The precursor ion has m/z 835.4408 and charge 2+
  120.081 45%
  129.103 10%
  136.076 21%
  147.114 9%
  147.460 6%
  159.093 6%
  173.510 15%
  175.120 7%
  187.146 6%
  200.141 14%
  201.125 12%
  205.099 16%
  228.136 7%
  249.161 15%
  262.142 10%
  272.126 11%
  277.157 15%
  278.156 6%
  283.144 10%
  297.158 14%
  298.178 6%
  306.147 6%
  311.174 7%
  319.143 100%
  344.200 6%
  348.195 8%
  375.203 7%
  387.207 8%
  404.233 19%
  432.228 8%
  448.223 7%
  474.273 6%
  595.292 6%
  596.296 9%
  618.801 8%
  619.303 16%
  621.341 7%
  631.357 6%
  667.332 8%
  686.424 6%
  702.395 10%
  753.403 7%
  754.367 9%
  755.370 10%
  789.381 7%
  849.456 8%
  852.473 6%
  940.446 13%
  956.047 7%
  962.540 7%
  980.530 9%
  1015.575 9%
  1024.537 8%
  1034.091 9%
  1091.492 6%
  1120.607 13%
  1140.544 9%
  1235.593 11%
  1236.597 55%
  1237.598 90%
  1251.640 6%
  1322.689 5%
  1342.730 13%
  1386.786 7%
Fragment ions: 120.081 -> F immonium | 129.103 -> y1-18 | 136.076 -> Y immonium | 147.114 -> y1 | 249.161 -> a2 | 277.157 -> b2 | 306.147 -> internal-YAA | 348.195 -> b3 | 375.203 -> y3 | 474.273 -> y4 | 619.303 -> b6-18 | 621.341 -> y5 | 849.456 -> y7 | 962.540 -> y8 | 1015.575 -> y9-18 | 1120.607 -> y10 | 1251.640 -> y11 | 1322.689 -> y12
Proposed peptide: LYAAMSAIDIFVNNK (confidence 99%)
Modified residues: none; Calculated mass: 1668.8545 Da; Intensity explained: 25%; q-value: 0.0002; Protein match: Ornithine carbamoyltransferase (ARG3, P05150); Stretches of unproven order: L1-Y2, S6-A7, D9-I10

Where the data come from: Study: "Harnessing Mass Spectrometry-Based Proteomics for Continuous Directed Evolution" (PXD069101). The sample was taken from Saccharomyces cerevisiae. Yeast OrthoRep populations carrying the Arabidopsis methionine synthases AtMS1 or AtMS2 were continuously evolved under rising selenomethionine in methionine-free medium. Label-free untargeted proteomics compared evolved with unevolved (starter) populations of each enzyme to assess target enzyme abundance and host methionine metabolic adaptation. Sample conditions: method: nano C18 LC, Orbitrap Fusion DDA, label-free. The protein sample was treated with trypsin for digestion. The data were collected using HCD fragmentation.